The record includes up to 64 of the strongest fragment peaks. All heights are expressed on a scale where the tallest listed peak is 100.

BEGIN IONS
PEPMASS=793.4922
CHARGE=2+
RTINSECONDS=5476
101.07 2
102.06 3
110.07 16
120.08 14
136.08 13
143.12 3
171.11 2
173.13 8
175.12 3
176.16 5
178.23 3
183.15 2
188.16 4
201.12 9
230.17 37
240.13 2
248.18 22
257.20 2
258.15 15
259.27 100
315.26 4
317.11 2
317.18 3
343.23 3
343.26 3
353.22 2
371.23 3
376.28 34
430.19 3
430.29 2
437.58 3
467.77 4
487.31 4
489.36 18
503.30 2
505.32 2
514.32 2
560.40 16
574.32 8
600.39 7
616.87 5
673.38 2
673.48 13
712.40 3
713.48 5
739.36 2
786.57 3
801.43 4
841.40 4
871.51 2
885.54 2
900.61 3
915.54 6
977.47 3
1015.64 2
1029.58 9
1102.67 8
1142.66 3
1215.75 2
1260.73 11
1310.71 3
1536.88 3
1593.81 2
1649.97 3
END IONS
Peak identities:
376.28	y1 +K(+229.16)
489.36	y2 +L
560.40	y3 +A
673.48	y4 +L
786.57	y5 +L
900.61	y6 +N
1015.64	y7 +D
1102.67	y8 +S
1215.75	y9 +I
201.12	b2 +SI
258.15	b3 +G
371.23	b4 +L
240.13	b3-H2O
353.22	b4-H2O
173.13	a2
343.23	a4
317.11	internal-SDN
430.19	internal-ISDN
230.17	whole tag
Call: SIGLISDNLLALK(+229.16)
ID confidence: very strong, 99%
Alternatives: none
Mods: a TMT 6/10/11-plex tag on K13; Theoretical neutral mass: 1584.9653 Da; Error: +2.8 ppm; Share of listed intensity explained: 37%; Bond coverage: 11 of 12; Protein: Uncharacterized FAD-linked oxidoreductase YvdP (yvdP, O06997); Measured neutral mass: 1584.970 Da; Order not shown by the fragments: S1-I2

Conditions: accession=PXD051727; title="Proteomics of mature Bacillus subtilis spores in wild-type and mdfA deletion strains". Origin (species): Bacillus subtilis PY79. Experimental condition: strain: PY79; material: mature spores; extract: high pH reversed-phase peptide fraction; fraction: 5. Proteins were cut into peptides with trypsin. Measured on Orbitrap Fusion.